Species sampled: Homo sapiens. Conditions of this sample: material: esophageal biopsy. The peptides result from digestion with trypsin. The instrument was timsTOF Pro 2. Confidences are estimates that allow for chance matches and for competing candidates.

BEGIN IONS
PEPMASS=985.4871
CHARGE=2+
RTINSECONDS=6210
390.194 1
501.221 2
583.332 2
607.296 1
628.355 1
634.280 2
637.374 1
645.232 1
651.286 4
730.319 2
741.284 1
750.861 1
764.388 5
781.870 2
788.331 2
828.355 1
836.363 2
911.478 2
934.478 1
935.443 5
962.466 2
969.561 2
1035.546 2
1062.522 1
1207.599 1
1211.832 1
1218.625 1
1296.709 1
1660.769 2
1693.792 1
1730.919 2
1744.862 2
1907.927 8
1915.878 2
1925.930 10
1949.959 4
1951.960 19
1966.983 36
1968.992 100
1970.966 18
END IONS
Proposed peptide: LQVELDNVTGLLSQSDSK plus an aluminium ion in place of three protons (+23.958 Da), site not determined (prob. 40%)
Measured neutral mass: 1968.960 Da
Ion assignments:
| m/z | ion |
|---|---|
| 607.296 | b5 |
| 634.280 | y6-NH3 |
| 651.286 | y6 |
| 764.388 | y7 |
| 836.363 | b7 |
| 934.478 | y9 |
| 935.443 | b8 |
| 1035.546 | y10 |